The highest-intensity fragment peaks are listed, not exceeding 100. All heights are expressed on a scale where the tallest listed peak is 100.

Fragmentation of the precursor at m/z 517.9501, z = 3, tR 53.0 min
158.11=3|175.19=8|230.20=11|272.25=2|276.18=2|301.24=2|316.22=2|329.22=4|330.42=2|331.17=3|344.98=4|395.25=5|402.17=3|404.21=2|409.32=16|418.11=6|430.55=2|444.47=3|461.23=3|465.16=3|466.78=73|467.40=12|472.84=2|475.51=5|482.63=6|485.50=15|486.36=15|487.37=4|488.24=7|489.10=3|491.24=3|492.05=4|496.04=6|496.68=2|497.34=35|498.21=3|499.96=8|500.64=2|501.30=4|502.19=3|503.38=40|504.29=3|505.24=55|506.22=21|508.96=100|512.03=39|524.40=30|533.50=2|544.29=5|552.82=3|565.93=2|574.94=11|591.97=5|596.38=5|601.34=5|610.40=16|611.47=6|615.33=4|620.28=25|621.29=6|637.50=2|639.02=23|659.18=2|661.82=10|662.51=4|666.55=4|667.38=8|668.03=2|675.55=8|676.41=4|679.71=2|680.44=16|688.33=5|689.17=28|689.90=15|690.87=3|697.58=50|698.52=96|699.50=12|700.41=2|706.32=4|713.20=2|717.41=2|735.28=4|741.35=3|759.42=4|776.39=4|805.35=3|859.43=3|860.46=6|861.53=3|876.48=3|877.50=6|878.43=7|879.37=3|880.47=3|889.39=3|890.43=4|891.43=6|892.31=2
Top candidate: (tmt)-TK(tmt)EDDTAGTR (confidence 99%)
PTMs: a TMT 6/10/11-plex tag on the N-terminus and a TMT 6/10/11-plex tag on K2
Chemical formula: C58[13C]8H112N16[15N]2O24
Share of listed intensity explained: 36%
Bond coverage: 8 of 9
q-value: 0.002
Taxon: Rattus norvegicus
Observed mass: 1550.828 Da
Termini: one end was not made by the enzyme
Order not fixed by the main ion series: K2-E3
Peaks accounted for: 175.19 -> y1, 276.18 -> y2, 404.21 -> y4, 505.24 -> y5, 620.28 -> y6, 735.28 -> y7, 331.17 -> b1, 409.32 -> b3(2+), 466.78 -> b4(2+), 524.40 -> b5(2+), 574.94 -> b6(2+), 610.40 -> b7(2+), 639.02 -> b8(2+), 689.17 -> b9(2+), 680.44 -> b9-H2O(2+), 512.03 -> parent-H2O(3+), 506.22 -> y5 isotope, 621.29 -> y6 isotope

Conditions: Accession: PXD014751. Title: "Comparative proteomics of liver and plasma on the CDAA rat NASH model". Sample organism: Rattus norvegicus. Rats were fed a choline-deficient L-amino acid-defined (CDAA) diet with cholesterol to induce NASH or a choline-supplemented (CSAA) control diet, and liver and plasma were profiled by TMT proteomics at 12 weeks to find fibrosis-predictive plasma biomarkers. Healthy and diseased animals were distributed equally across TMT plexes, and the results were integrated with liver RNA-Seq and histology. Recorded for this sample: strain: Han Wistar (RjHan:WI); time: 12 weeks on diet; diet: CDAA and CSAA animals mixed in one TMT plex. The protease used was trypsin. Acquisition details: instrument Orbitrap Fusion Lumos, fragmentation CID. Expect fragment mass errors of up to 0.5 m/z.